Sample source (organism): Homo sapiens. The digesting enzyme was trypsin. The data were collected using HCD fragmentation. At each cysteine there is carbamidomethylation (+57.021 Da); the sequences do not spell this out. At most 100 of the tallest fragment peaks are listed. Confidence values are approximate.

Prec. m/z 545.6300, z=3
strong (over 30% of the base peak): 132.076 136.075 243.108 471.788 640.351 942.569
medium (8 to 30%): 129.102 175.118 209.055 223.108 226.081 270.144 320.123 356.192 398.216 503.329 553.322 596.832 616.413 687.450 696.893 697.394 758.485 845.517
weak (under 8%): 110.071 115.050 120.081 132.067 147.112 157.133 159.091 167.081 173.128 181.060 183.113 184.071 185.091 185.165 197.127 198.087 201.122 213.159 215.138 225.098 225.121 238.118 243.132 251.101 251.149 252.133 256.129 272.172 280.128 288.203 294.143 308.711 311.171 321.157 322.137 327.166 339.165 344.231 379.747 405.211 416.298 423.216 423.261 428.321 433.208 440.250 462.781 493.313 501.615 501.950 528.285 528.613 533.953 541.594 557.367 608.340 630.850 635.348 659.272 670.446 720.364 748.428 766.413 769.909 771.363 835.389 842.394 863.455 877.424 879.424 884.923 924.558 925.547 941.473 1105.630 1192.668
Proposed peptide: NQLSSYPSAALSKLR
Confidence: 99%
Modifications: none | Formula: C71H119N21O23 | Calculated mass: 1633.8788 Da | Precursor mass error: -6.5 ppm | Explained intensity: 70% | Cleavages seen: 13 of 14 | Observed mass: 1633.868 Da | Stretches of unproven order: N1-Q2
Assigned peaks:
m/z 942.569: y9
m/z 471.788: y9^2+
m/z 243.108: b2
m/z 640.351: y12^2+
m/z 136.075: imm Y
m/z 226.081: b2-NH3
m/z 503.329: y4
m/z 553.322: y10^2+
m/z 845.517: y8
m/z 687.450: y6
m/z 758.485: y7
m/z 356.192: b3
m/z 697.394: y13^2+ iso1
m/z 616.413: y5
m/z 696.893: y13^2+
m/z 596.832: y11^2+
m/z 175.118: y1
m/z 223.108: internal SY-CO
m/z 201.122: internal LS
m/z 379.747: y7^2+
m/z 423.261: y8^2+
m/z 1105.630: y10
m/z 1192.668: y11
m/z 339.165: b3-NH3
m/z 462.781: y9-H2O^2+
m/z 238.118: internal PSA-H2O
m/z 924.558: y9-H2O
m/z 327.166: internal PSAA
m/z 416.298: y3
m/z 185.091: internal PS
m/z 288.203: y2
m/z 925.547: y9-NH3
m/z 173.128: internal LS-CO
m/z 167.081: internal PS-H2O
m/z 308.711: y5^2+
m/z 256.129: internal PSA
m/z 183.113: internal LS-H2O
m/z 344.231: y6^2+
m/z 440.250: internal PSAAL
m/z 251.101: internal SY
m/z 225.098: b2-H2O